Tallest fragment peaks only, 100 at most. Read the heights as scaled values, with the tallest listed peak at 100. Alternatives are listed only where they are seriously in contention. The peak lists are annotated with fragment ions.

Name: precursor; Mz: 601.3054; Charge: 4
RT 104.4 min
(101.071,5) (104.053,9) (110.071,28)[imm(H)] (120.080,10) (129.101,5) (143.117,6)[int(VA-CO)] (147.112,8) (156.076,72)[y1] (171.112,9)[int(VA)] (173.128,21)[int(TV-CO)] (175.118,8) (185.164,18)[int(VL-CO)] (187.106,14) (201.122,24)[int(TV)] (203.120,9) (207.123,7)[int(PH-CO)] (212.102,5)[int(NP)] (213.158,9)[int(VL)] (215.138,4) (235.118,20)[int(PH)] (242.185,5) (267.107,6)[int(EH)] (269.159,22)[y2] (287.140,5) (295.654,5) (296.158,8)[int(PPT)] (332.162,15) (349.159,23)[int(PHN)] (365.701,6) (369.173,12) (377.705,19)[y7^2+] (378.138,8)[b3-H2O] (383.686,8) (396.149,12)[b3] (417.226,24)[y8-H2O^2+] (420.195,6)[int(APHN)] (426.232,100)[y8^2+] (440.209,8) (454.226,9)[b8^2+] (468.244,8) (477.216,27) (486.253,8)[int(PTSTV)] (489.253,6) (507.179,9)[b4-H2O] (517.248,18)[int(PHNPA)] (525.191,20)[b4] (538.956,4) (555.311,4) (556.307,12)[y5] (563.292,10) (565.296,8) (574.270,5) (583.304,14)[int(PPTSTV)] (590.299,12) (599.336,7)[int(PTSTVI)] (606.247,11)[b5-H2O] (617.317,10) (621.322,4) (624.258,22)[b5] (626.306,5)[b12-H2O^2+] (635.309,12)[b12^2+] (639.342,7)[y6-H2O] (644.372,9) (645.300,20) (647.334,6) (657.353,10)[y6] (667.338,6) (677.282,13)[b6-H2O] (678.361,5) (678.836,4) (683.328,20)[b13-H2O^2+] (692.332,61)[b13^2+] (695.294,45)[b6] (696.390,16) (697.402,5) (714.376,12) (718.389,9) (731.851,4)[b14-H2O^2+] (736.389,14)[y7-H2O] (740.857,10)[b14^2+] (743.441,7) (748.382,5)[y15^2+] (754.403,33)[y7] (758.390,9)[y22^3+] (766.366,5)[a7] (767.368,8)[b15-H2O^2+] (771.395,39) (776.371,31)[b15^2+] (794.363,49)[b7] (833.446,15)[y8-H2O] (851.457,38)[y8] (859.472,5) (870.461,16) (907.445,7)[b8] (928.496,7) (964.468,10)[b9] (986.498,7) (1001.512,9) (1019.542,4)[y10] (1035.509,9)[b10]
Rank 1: EEHEVAVLGAPHNPAPPTSTVIH
Probability correct: 0.99
Molecular formula: C106H164N30O34
Error: -4.2 ppm
Cleavages seen: 18 of 22

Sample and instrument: Sample source (organism): Homo sapiens. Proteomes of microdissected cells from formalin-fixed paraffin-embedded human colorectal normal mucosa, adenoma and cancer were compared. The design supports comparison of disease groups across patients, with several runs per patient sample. Fragmentation method: HCD.